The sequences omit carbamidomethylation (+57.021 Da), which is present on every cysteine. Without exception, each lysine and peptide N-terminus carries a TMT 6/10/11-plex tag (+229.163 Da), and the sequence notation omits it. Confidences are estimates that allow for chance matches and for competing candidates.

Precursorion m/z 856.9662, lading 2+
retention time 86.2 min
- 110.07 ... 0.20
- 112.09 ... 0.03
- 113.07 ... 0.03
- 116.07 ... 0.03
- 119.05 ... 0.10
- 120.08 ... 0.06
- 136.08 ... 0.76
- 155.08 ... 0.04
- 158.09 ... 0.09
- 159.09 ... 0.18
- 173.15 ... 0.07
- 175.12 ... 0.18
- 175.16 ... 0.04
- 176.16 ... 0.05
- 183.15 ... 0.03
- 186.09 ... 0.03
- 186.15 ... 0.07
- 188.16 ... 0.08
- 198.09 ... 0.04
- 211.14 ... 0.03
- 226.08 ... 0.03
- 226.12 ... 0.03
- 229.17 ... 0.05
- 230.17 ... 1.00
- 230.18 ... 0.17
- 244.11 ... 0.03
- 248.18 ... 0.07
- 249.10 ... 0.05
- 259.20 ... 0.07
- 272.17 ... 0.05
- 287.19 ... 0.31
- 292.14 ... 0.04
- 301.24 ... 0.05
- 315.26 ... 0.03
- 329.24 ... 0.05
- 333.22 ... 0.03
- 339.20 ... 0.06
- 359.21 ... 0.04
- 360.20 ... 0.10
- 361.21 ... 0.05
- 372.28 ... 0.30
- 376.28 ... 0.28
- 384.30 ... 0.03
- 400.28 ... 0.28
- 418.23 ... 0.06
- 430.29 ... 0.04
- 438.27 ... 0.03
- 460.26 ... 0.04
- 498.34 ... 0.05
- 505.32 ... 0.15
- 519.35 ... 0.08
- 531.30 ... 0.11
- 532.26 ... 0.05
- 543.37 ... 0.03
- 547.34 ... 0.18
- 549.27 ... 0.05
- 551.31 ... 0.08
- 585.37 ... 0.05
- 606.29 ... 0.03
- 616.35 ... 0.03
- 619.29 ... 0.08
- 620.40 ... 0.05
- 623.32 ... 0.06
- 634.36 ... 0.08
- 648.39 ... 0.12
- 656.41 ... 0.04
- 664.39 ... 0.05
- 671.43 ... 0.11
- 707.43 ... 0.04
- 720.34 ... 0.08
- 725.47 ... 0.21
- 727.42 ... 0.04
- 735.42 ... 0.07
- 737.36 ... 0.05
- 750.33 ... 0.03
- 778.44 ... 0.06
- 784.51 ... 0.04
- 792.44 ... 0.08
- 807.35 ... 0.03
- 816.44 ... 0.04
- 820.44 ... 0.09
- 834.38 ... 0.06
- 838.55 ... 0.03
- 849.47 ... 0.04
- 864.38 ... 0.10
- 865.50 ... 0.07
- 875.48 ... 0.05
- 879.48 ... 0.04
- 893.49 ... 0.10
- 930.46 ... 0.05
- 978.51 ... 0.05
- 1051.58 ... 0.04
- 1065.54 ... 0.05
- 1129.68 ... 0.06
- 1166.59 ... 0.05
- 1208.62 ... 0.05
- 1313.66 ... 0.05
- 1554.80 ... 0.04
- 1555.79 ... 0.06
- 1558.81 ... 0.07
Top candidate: GIFTSGTWEEK (prob. 99%)
Mods: only the fixed ones
Calculated mass: 1711.9187 Da
Precursor error: -0.5 ppm
Matched intensity: 44%
Bonds covered: 10 of 10
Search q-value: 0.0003
Source protein: Rab3 GTPase-activating protein catalytic subunit (RAB3GAP1, Q15042)
Taxon: Homo sapiens
Precursor neutral mass: 1711.918 Da
Order taken from the database: none
What each peak is: 120.08 (immonium F), 159.09 (immonium W), 230.17 (whole tag), 259.20 (a1), 287.19 (b1), 372.28 (a2), 376.28 (y1), 400.28 (b2), 505.32 (y2), 519.35 (a3), 547.34 (b3), 616.35 (y3-18), 620.40 (a4), 634.36 (y3), 648.39 (b4), 707.43 (a5), 735.42 (b5), 792.44 (b6), 820.44 (y4), 865.50 (a7), 875.48 (b7-18), 893.49 (b7), 978.51 (y6), 1065.54 (y7), 1166.59 (y8), 1208.62 (b9), 1313.66 (y9)

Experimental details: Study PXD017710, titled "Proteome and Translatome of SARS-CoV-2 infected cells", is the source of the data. The biological source of the sample is Homo sapiens. Conditions of this sample: run type: fraction series; material: cells; fraction: 5. Digestion enzyme: trypsin. Spectra from Q Exactive HF, fragmentation method HCD.